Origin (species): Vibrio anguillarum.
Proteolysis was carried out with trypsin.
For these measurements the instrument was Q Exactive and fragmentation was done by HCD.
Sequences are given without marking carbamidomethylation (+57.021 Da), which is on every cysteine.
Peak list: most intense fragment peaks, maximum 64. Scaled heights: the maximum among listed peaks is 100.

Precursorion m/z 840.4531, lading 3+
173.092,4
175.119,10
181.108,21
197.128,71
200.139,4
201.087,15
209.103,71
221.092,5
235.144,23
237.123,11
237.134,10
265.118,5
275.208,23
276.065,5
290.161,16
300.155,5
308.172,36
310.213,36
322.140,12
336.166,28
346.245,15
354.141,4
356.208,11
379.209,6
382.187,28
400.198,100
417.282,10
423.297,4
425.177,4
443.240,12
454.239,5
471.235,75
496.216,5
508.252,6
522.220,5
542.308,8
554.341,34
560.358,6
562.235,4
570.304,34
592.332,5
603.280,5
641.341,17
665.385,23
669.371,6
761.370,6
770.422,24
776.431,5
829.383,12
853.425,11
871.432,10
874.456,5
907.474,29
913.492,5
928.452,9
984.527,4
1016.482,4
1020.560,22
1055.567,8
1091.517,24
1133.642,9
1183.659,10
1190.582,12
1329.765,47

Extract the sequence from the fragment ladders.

Charge 3+ and m/z 840.4531 put the neutral mass of the precursor at 2518.337 Da.

y ions: C-terminus first, starting mass water plus a proton (19.018):
y2 275.208: +256.190 = tentatively K + K
y3 346.245: +71.037 = A
y4 417.282: +71.037 = A
y5 554.341: +137.059 = H
y6 669.371: +115.030 = D
y7 770.422: +101.051 = T
y8 907.474: +137.052 = H
y9 1020.560: +113.086 = L/I
y10 1133.642: +113.082 = L/I
y12 1329.765: +196.123 = a gap, perhaps P + V
Mass difference, last y ion to MH+: 1189.58 = residues left unassigned

Start at 1.007 (a proton) and follow the b series from the N-terminus:
b ion 400.198: +399.191 = residues left unassigned
b ion 471.235: +71.037 = A
b ion 570.304: +99.069 = V
b ion 641.341: +71.037 = A
b ion 871.432: +230.091 = a gap, perhaps E + T, or M + V
b ion 1091.517: +220.085 = a gap, perhaps G + Y
b ion 1190.582: +99.065 = V

Together the steps give <399.191>AVA<230.091><220.085>V<196.123>LLHTDHAA<256.190>, with each open stretch written as its mass. Leu and Ile weigh the same, so both are written L.

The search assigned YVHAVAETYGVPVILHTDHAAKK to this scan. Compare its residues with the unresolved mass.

399.191 = YVH (calculated 399.191)
230.091 = ET (calculated 230.090)
220.085 = YG (calculated 220.085)
196.123 = PV (calculated 196.121)
256.190 = KK (calculated 256.190)
Peptide mass: 2518.333 Da (calculated).

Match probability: 99%
Fragment matches: 173.092: internal AE-CO; 181.108: internal HA-CO; 197.128: internal VP; 200.139: internal AK; 201.087: internal AE; 209.103: internal HA; 221.092: internal YG; 235.144: a2; 237.123: internal TY-CO; 237.134: internal VH; 265.118: internal TY; 275.208: y2; 300.155: internal VAE; 308.172: internal VHA; 310.213: internal PVI; 322.140: internal TYG; 346.245: y3; 354.141: internal HTD; 379.209: internal HAVA; 382.187: b3-H2O; 400.198: b3; 417.282: y4; 423.297: internal PVIL; 425.177: internal TDHA; 443.240: a4; 454.239: y8 2+; 471.235: b4; 542.308: a5; 554.341: y5; 560.358: internal PVILH; 570.304: b5; 641.341: b6; 665.385: y12 2+; 669.371: y6; 770.422: y7; 853.425: b8-H2O; 871.432: b8; 907.474: y8; 1016.482: b9-H2O; 1020.560: y9; 1091.517: b10; 1133.642: y10; 1190.582: b11; 1329.765: y12